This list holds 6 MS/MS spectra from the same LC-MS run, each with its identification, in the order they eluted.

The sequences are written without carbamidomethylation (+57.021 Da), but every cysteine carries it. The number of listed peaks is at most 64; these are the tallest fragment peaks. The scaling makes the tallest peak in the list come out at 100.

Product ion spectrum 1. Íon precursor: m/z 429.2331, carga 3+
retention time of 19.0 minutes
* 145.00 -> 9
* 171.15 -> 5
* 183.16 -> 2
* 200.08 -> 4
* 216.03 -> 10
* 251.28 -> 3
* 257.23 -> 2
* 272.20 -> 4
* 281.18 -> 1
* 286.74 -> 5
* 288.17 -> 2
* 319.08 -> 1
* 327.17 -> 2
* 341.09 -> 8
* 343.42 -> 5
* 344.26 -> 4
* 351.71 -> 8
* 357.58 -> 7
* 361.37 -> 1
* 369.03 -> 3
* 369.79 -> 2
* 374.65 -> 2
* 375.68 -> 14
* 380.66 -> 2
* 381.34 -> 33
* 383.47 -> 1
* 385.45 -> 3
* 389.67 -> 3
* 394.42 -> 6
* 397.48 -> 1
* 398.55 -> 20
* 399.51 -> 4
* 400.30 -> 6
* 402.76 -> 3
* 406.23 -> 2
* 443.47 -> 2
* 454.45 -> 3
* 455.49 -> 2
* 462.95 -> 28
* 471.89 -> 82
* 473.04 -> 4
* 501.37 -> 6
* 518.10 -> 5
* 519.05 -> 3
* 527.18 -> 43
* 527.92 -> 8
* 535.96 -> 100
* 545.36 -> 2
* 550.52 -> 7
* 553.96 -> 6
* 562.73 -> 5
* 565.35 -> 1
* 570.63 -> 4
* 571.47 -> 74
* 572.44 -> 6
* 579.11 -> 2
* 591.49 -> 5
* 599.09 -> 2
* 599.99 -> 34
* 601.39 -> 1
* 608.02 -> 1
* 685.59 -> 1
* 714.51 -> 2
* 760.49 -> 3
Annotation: 535.96 -> y9²⁺; 471.89 -> y8²⁺; 571.47 -> y10²⁺; 599.99 -> y11²⁺; 381.34 -> y10³⁺; 462.95 -> y8-H2O²⁺; 398.55 -> y7-H2O²⁺; 375.68 -> y10-H2O³⁺ or y10-NH3³⁺; 216.03 -> b3; 145.00 -> b2; 400.30 -> y3; 501.37 -> y4; 343.42 -> y6²⁺; 272.20 -> y2
Candidate sequences:
1) SGAQEQLATKPR	99%
Modifications: none; Formula: C53H92N18O19; Precursor error: -0.9 ppm; Cleavages seen: 8 of 11; Source protein: Gap junction gamma-2 protein (Gjc2, Q80XF7); Protein's organism: Rattus norvegicus; Measured neutral mass: 1284.677 Da; Order not fixed by the main ion series: E5-Q6, L7-A8, P11-R12

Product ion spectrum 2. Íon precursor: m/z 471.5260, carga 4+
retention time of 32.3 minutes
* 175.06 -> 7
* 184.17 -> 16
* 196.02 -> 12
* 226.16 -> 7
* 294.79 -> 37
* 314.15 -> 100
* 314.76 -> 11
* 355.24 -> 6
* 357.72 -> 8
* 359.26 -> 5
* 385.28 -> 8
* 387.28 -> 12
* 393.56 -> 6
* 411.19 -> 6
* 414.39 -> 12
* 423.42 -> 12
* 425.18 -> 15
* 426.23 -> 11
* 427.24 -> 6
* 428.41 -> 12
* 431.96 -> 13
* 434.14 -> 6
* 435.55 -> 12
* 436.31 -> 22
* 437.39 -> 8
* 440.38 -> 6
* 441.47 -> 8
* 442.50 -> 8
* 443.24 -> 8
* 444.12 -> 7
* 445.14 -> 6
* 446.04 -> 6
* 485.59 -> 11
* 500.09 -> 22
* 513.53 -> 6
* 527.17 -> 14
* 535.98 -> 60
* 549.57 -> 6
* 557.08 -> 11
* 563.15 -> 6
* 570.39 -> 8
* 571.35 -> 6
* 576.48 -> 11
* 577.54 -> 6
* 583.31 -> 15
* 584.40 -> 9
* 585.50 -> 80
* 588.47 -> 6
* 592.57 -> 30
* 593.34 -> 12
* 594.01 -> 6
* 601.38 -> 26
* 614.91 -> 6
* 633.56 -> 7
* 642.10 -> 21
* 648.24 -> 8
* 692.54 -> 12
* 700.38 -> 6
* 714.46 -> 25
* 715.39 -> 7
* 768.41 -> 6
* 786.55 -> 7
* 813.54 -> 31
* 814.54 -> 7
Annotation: 585.50 -> y10²⁺; 535.98 -> y9²⁺; 294.79 -> y5²⁺; 813.54 -> b7 or y14²⁺; 601.38 -> b5; 714.46 -> b6; 642.10 -> y11²⁺; 583.31 -> b5-H2O; 387.28 -> b3; 423.42 -> y7²⁺; 576.48 -> y10-H2O²⁺ or y15³⁺; 570.39 -> y5-H2O or b15³⁺; 175.06 -> y1; 715.39 -> b6+i; 588.47 -> y5; 700.38 -> y6-NH3
Candidate sequences:
1) RTEITIVKPQESGLRR	99%
Modifications: none; Formula: C80H143N27O25; Precursor error: +0.0 ppm; Cleavages seen: 7 of 15; Measured neutral mass: 1882.075 Da; Order not fixed by the main ion series: R1-E3, I4-T5, K8-P9, Q10-E11, S12-R15

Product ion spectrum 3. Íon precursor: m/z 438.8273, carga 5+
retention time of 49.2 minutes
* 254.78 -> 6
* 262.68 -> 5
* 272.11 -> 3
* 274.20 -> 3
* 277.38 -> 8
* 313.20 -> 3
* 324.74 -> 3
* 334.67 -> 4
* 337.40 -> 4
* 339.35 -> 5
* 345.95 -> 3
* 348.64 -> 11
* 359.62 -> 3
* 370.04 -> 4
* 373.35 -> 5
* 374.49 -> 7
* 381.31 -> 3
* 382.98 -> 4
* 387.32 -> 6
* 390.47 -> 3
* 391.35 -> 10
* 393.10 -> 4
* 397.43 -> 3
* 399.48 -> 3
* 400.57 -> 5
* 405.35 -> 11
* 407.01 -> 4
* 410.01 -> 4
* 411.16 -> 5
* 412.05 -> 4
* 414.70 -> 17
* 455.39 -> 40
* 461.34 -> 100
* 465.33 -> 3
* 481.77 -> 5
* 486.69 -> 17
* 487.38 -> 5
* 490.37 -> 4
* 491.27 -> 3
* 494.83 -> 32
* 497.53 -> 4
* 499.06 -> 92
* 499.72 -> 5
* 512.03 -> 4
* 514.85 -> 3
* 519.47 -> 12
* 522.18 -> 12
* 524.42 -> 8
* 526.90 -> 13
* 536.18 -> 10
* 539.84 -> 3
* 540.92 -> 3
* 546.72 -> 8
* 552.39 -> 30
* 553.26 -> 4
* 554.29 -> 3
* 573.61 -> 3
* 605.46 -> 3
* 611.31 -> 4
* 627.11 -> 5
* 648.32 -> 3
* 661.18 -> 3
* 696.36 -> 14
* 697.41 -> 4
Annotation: 461.34 -> y12³⁺; 552.39 -> y14³⁺; 696.36 -> b6; 348.64 -> b6²⁺; 405.35 -> b7²⁺; 536.18 -> b5; 524.42 -> y4; 387.32 -> y3; 697.41 -> b6+i; 465.33 -> b4; 274.20 -> y2
Candidate sequences:
1) DVHLACLEGAREESVHLVR	99%
Modifications: only the fixed ones; Formula: C92H152N30O30S; Precursor error: -0.5 ppm; Cleavages seen: 7 of 18; Source protein: C-type lectin domain containing 16A (Clec16a, A0A8I5ZW56); Protein's organism: Rattus norvegicus; Measured neutral mass: 2189.100 Da; Order not fixed by the main ion series: D1-L4, E8-V15, V18-R19

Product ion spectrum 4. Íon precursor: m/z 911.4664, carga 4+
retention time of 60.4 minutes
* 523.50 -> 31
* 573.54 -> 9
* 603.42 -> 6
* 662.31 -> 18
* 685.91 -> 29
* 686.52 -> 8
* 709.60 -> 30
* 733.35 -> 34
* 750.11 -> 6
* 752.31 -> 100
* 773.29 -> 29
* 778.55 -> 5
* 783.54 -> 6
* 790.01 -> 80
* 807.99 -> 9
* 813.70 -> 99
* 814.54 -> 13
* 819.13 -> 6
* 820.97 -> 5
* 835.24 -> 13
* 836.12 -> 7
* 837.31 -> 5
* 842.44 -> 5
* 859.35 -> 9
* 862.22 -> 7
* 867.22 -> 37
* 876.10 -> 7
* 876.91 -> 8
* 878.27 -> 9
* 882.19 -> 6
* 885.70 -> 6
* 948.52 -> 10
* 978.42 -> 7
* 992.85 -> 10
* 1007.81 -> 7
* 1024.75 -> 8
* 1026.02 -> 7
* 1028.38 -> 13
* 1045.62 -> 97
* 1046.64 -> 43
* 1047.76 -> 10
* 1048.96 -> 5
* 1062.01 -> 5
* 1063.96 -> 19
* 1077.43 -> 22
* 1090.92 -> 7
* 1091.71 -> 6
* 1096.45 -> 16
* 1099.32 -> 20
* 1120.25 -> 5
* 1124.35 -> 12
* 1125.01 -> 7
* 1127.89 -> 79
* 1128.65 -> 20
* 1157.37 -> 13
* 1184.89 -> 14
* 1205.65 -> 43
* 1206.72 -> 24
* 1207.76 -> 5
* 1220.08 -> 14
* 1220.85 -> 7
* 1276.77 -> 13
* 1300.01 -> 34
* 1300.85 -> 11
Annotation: 752.31 -> b25³⁺; 813.70 -> b27³⁺; 1045.62 -> y9; 790.01 -> b26³⁺; 1127.89 -> b25²⁺; 1205.65 -> y10; 1046.64 -> y9+i; 733.35 -> b24³⁺; 1300.01 -> b28²⁺; 523.50 -> y9²⁺; 709.60 -> b23³⁺; 685.91 -> b22³⁺; 1206.72 -> y10+i; 1099.32 -> b24²⁺; 1063.96 -> b23²⁺; 1220.08 -> b27²⁺; 835.24 -> b18²⁺; 1276.77 -> y11; 948.52 -> y8; 992.85 -> b21²⁺ or y29³⁺; 573.54 -> y5; 603.42 -> y10²⁺
Candidate sequences:
1) RGASAAGPGPAPRPPPCAFPAAAAGLACPPDYSLVVR	90%
Modifications: only the fixed ones; Formula: C161H252N48O45S2; Precursor error: +0.5 ppm; Cleavages seen: 10 of 36; Source protein: Gap junction gamma-2 protein (Gjc2, Q80XF7); Protein's organism: Rattus norvegicus; Measured neutral mass: 3641.836 Da; Order not fixed by the main ion series: R1-A18, F19-A22, P30-Y32, S33-R37

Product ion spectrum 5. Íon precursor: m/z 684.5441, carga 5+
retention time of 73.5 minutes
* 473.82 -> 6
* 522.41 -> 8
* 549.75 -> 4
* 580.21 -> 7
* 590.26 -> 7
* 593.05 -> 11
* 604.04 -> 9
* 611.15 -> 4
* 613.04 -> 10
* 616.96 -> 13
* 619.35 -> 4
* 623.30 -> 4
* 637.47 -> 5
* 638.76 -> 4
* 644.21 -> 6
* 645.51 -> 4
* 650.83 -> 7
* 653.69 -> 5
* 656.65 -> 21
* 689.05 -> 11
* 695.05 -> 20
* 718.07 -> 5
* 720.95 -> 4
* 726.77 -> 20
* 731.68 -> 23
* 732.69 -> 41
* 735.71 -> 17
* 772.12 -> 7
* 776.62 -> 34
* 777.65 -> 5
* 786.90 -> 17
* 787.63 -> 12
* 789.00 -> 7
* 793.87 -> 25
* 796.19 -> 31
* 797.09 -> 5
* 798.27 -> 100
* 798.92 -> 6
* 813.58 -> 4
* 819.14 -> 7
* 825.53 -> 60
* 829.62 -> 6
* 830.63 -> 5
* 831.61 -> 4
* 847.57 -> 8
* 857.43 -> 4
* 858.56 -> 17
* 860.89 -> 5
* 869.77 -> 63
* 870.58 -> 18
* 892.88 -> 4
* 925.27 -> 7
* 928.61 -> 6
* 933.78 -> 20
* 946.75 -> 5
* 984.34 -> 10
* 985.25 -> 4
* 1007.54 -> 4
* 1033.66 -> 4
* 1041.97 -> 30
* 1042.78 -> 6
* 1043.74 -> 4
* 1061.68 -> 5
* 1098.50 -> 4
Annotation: 869.77 -> y13²⁺; 825.53 -> y19³⁺; 732.69 -> y17³⁺; 796.19 -> y12²⁺; 1041.97 -> y16²⁺; 731.68 -> y11²⁺; 656.65 -> y15³⁺; 933.78 -> y14²⁺; 695.05 -> y16³⁺; 593.05 -> y9²⁺; 984.34 -> y15²⁺; 613.04 -> b10²⁺; 847.57 -> b7
Candidate sequences:
1) DDSYRPIVDYIDTQFENYLQEELKIRR	90%
Modifications: none; Formula: C152H232N40O50; Precursor error: +0.0 ppm; Cleavages seen: 10 of 26; Source protein: Septin-8 (Septin8, B0BNF1); Protein's organism: Rattus norvegicus; Measured neutral mass: 3417.684 Da; Order not fixed by the main ion series: D1-I7, D9-Y10, N17-Y18, L19-R27

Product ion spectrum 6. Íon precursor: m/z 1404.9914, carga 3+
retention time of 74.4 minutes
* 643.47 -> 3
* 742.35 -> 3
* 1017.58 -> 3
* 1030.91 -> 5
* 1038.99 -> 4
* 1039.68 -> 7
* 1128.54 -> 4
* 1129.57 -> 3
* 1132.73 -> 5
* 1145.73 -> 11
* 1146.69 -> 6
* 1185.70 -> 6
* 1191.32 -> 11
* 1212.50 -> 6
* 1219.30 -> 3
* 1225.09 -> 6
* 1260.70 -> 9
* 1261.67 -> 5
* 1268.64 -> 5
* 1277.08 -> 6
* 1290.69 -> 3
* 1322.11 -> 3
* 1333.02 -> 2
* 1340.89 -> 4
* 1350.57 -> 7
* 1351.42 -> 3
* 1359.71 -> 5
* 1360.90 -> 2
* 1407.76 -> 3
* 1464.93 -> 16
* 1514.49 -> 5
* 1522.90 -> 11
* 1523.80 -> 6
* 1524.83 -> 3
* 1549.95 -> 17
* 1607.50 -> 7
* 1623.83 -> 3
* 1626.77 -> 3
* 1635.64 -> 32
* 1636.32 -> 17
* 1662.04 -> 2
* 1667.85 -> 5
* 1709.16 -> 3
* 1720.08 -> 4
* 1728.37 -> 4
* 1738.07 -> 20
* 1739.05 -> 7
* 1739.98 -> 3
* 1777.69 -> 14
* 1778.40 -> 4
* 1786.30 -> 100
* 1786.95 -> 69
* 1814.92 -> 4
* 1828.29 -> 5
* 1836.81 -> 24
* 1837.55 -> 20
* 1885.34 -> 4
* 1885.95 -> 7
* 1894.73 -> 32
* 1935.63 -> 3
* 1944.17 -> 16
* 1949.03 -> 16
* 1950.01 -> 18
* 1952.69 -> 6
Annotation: 1786.30 -> y29²⁺; 1635.64 -> y26²⁺; 1836.81 -> y30²⁺; 1950.01 -> y15+i; 1949.03 -> y15; 1777.69 -> y29-NH3²⁺; 1191.32 -> y29³⁺; 1145.73 -> y8; 1522.90 -> y11; 1260.70 -> y9; 1523.80 -> y11+i; 1146.69 -> y8+i; 1261.67 -> y9+i; 1359.71 -> y10; 1017.58 -> y7; 1709.16 -> y27²⁺; 643.47 -> b6; 1662.04 -> b16; 1360.90 -> y10+i
Candidate sequences:
1) LTIVDTPGFGDAVNNFECWKPITDYVDQQFEQYFR	90%
Modifications: only the fixed ones; Formula: C193H274N46O59S; Precursor error: -1.2 ppm; Cleavages seen: 11 of 34; Measured neutral mass: 4211.952 Da; Order not fixed by the main ion series: L1-D5, P7-G8, G10-F16, E17-K20, P21-D24, Q29-R35

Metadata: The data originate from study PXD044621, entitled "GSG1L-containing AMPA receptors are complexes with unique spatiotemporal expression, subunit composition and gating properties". Sample source (organism): Rattus norvegicus. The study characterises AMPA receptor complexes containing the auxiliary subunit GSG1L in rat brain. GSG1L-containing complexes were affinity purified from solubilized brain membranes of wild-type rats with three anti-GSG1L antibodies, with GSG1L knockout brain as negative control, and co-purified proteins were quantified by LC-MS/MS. Sample conditions: material: brain membranes; extract: affinity purified protein complexes, in-gel tryptic digest. The proteins underwent trypsin digestion. The mass spectrometer was LTQ Orbitrap Elite. Fragments were measured at unit resolution, so match them within 0.5 m/z.